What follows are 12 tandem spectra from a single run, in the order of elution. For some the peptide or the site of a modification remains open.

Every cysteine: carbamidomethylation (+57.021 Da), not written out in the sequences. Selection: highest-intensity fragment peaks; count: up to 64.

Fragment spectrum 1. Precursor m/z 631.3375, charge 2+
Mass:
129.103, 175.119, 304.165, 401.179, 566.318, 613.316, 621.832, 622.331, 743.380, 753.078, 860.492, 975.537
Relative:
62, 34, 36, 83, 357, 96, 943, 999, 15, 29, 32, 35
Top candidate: ERDGSVVKNTR as its M+1 isotope
Assignment confidence: 0.99
Other contenders: none
Matched intensity: 92% | Measured neutral mass: 1260.660 Da (M+1 peak)
Marked peaks:
175.119 → y1
860.492 → y8
975.537 → y9
566.318 → y10++
401.179 → b3
743.380 → b7
621.832 → precursor-H2O++
622.331 → precursor-NH3++

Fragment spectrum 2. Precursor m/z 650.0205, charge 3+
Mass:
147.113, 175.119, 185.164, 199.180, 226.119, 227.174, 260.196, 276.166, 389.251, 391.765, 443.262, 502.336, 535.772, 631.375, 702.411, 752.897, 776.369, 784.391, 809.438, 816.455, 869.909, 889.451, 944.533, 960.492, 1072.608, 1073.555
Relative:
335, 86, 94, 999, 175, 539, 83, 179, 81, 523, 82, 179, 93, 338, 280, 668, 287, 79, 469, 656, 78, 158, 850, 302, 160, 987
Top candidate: SNKLANVCYDIRGPVLK as its M+1 isotope
Assignment confidence: 0.90
Other contenders: none
Matched intensity: 25% | Measured neutral mass: 1947.040 Da (M+1 peak)
Marked peaks:
147.113 → y1
260.196 → y2
391.765 → y7++
752.897 → y13++
809.438 → y14++
443.262 → b4

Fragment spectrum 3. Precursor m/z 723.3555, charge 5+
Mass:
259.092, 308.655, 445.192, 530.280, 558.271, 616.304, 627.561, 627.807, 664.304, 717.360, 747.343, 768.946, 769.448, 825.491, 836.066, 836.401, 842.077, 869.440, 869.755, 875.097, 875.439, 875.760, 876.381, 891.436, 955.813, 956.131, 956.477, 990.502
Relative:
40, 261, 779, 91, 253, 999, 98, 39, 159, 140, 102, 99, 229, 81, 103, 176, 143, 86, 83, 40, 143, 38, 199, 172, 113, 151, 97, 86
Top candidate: HYQKVEGLDVPESFVTHRDNATVIEMPGTEGR as its M+1 isotope
Assignment confidence: 0.35
Other contenders: HYQ(deam)KVEGLDVPESFVTHRDNATVIEMPGTEGR - 0.15; HYQKVEGLDVPESFVTHRDN(deam)ATVIEMPGTEGR - 0.05; other - 0.45
Measured neutral mass: 3611.741 Da (M+1 peak)
Marked peaks for the first candidate:
616.304 → y6
308.655 → y6++
747.343 → y7
876.381 → y8
842.077 → b22+++
875.097 → b23+++
955.813 → b25+++
875.439 → b23+++ 13C

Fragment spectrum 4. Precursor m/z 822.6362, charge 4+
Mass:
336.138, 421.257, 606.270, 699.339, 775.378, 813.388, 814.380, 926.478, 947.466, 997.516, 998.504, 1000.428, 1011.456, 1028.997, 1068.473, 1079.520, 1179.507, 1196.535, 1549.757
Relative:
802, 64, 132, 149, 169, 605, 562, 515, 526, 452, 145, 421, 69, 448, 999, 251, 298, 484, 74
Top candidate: TAIHDFEGEQTYSEKPGHNFALNYDFVR as its M+2 isotope
Assignment confidence: 0.90
Other contenders: none
Matched intensity: 61% | Measured neutral mass: 3286.516 Da (M+2 peak)
Marked peaks:
421.257 → y3
699.339 → y5
813.388 → y6
926.478 → y7
997.516 → y8
1549.757 → y13
775.378 → y13++
947.466 → y16++
1028.997 → y17++
1079.520 → y18++
814.380 → b7
1000.428 → b9
606.270 → b11-H2O++

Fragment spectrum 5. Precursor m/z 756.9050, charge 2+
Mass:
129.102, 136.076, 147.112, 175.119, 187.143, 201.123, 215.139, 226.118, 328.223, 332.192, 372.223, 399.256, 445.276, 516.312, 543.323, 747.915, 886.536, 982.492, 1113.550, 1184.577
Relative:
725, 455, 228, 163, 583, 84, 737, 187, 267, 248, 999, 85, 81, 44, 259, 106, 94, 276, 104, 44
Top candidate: TLLAMGYYGAVPQK as its M+1 isotope
Assignment confidence: 0.90
Other contenders: none
Matched intensity: 81% | Measured neutral mass: 1511.795 Da (M+1 peak)
Marked peaks:
147.112 → y1
372.223 → y3
982.492 → y9
1113.550 → y10
1184.577 → y11
215.139 → b2
328.223 → b3
399.256 → b4
129.102 → y1-H2O
187.143 → a2
226.118 → internal PQ
136.076 → imm(Y)

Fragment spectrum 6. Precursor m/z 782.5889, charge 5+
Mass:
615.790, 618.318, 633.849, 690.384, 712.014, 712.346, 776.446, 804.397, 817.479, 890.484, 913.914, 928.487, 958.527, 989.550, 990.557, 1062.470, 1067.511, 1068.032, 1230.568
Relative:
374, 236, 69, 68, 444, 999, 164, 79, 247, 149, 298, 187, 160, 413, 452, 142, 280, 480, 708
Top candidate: KYSDHIALPIQLPKEQAATEGEEQPAEEWETVNR as its M+2 isotope
Assignment confidence: 0.60
Other contenders: other - 0.40
Measured neutral mass: 3907.908 Da (M+2 peak)
Marked peaks:
618.318 → y5
804.397 → y6
1230.568 → y10
615.790 → y10++
928.487 → b8
633.849 → b11++
690.384 → b12++

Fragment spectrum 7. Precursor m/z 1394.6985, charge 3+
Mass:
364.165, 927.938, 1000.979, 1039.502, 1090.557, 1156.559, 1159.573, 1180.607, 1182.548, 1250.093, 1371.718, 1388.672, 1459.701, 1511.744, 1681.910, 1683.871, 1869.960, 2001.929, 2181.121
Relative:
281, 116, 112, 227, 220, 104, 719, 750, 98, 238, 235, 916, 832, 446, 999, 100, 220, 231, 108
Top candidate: SFYEDPSRPYGVNNKVFPNVGMPNVLVGLQGNQVVGCK as its M+2 isotope
Assignment confidence: 0.30
Other contenders: SFYEDPSRPYGVN(deam)NKVFPNVGMPNVLVGLQGNQVVGCK as its M+1 isotope - 0.15; SFYEDPSRPYGVNN(deam)KVFPNVGMPNVLVGLQGNQVVGCK as its M+1 isotope - 0.15; other - 0.40
Measured neutral mass: 4181.074 Da (M+2 peak)
Marked peaks for the first candidate:
364.165 → y3
1159.573 → y11
1371.718 → y13
1681.910 → y16
1869.960 → y18
1090.557 → y21++
1000.979 → b17++
1250.093 → b22++

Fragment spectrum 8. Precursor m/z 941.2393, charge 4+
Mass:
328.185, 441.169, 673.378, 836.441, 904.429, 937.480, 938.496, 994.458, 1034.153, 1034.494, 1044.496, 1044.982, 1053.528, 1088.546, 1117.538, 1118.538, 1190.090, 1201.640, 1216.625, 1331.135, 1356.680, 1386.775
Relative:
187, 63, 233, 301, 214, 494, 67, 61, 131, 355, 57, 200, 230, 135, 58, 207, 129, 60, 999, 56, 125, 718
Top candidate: LVDFKPGTTEIQPALAERWDISADGLTYTFHLR as its M+1 isotope
Assignment confidence: 0.90
Other contenders: none
Matched intensity: 52% | Measured neutral mass: 3760.928 Da (M+1 peak)
Marked peaks:
673.378 → y5
836.441 → y6
937.480 → y7
1216.625 → y21++
1053.528 → y28+++
328.185 → b3
1088.546 → b10
1201.640 → b11

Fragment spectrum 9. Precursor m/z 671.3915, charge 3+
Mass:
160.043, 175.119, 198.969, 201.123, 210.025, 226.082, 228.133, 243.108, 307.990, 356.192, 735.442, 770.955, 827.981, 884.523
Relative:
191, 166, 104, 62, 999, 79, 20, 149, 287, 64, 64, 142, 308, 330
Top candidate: NQLNAELASLNALTLLRR as its M+2 isotope
Assignment confidence: 0.90
Other contenders: none
Matched intensity: 47% | Measured neutral mass: 2011.153 Da (M+2 peak)
Marked peaks:
175.119 → y1
735.442 → y13++
770.955 → y14++
827.981 → y15++
884.523 → y16++
243.108 → b2
356.192 → b3
226.082 → b2-NH3
201.123 → internal SL
228.133 → internal LN

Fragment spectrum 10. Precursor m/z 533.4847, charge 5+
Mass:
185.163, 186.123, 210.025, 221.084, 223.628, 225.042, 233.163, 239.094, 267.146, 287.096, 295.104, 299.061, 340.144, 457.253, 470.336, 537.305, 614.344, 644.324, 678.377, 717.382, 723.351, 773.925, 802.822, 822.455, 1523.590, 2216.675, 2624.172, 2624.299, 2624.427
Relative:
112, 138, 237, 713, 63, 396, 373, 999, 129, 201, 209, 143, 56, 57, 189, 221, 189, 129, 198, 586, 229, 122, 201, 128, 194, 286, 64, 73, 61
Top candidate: SGKWTYVFFIDFVGHHRDPLIK as its M+1 isotope
Assignment confidence: 0.60
Other contenders: other - 0.40
Measured neutral mass: 2662.387 Da (M+1 peak)
Marked peaks:
470.336 → y4
717.382 → y12++
773.925 → y13++
614.344 → y15+++
723.351 → b6

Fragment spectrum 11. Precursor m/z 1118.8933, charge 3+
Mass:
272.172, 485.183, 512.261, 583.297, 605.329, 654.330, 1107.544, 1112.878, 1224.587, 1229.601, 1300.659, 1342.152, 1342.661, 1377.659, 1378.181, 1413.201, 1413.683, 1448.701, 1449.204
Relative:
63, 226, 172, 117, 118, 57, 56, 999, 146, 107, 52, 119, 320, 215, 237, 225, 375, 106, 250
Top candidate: FVGHAAAYAYLAM(ox)QDAIKDAGLTEEQVSNPR as its M+2 isotope
Assignment confidence: 0.60
Other contenders: other - 0.40
Measured neutral mass: 3353.658 Da (M+2 peak)
Marked peaks:
272.172 → y2
1229.601 → y11
1300.659 → y12
512.261 → b5
583.297 → b6
654.330 → b7
1224.587 → y22-NH3++

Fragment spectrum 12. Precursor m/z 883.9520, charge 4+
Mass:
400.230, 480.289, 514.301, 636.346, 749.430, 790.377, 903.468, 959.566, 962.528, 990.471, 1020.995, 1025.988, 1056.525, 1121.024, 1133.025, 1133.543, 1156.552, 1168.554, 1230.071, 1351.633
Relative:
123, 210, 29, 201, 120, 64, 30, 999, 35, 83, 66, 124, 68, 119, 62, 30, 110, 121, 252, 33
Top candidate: TQKPDQCLGEWIDREALAEAM(ox)IPLIGQLYR as its M+2 isotope
Assignment confidence: 0.90
Other contenders: none
Matched intensity: 72% | Measured neutral mass: 3531.779 Da (M+2 peak)
Marked peaks:
636.346 → y5
749.430 → y6
959.566 → y8
480.289 → y8++
1020.995 → b17++
1121.024 → b19++
1156.552 → b20++
1230.071 → b21++

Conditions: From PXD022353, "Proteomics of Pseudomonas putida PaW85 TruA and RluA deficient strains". The sample material stems from Pseudomonas putida KT2440. Conditions of this sample: strain: PaW85 (KT2440 isogenic); material: whole cells; genotype: truA deletion; medium: M9 glucose + casamino acids; time: mid-log phase. Proteins were digested with trypsin. MS instrument: LTQ Orbitrap XL.